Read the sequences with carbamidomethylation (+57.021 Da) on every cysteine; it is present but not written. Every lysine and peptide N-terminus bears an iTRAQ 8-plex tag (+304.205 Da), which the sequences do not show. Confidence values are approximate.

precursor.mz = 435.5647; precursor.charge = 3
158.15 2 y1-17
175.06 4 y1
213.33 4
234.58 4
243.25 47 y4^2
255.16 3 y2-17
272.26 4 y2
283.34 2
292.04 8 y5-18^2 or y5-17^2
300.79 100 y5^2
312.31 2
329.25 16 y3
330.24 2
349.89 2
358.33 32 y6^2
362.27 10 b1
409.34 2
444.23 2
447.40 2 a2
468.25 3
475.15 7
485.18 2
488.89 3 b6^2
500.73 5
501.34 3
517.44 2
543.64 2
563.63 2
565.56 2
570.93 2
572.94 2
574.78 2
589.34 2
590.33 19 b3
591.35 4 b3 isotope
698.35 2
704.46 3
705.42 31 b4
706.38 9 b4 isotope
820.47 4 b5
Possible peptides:
* GLDDDRGPR 99%
Theoretical neutral mass: 1303.6787 Da; Mass error: -4.9 ppm; Share of listed intensity explained: 83%; Bonds covered: 7 of 8; Protein: Eukaryotic translation initiation factor 3 subunit A (Eif3a, Q1JU68); Location: 961-969; Order not fixed by the main ion series: L2-D3

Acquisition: The origin of the sample is Rattus rattus. Recorded for this sample: material: INS-1E insulinoma cells; strain: INS-1E. Digestion was done with trypsin. How were the spectra acquired? On LTQ Orbitrap Velos, using CID. Fragment tolerance: 0.5 m/z.